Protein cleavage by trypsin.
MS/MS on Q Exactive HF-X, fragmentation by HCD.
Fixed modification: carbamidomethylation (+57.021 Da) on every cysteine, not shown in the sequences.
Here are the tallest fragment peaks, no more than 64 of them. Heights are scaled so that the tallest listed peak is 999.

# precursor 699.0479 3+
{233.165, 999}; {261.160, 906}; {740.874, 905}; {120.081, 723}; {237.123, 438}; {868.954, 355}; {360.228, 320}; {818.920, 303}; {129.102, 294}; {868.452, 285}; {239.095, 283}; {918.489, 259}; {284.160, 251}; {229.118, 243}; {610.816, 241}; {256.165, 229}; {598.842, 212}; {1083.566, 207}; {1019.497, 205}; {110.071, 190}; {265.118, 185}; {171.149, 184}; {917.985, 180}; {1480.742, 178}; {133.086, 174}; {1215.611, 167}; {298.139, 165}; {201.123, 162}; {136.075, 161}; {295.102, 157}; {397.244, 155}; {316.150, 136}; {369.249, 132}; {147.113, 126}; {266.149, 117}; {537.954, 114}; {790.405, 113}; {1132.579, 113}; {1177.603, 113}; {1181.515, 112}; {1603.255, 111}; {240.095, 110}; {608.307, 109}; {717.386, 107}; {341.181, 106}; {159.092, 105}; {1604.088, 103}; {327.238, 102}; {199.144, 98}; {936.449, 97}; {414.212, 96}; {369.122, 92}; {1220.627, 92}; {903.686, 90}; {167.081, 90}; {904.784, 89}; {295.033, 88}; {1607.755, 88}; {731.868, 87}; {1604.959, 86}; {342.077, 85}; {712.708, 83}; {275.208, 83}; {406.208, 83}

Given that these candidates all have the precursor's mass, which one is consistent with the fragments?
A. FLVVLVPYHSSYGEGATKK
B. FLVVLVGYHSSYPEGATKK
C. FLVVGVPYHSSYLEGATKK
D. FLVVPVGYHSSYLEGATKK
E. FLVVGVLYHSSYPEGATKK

C

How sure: 0.99
Ions assigned:
ion	m/z
immonium H	110.071
immonium F	120.081
y1-H2O	129.102
immonium Y	136.075
y1	147.113
int(VV-CO)	171.149
int(VV)	199.144
a2	233.165
int(VVG)	256.165
b2	261.160
y2	275.208
b3	360.228
int(LVVG)	369.249
y11²⁺	610.816
y13-H2O²⁺	731.868
y13²⁺	740.874
y14²⁺	790.405
y15²⁺	818.920
y16²⁺	868.452
y16²⁺ 13C	868.954
y17²⁺	917.985
y17²⁺ 13C	918.489
y10	1083.566
y11	1220.627
y13	1480.742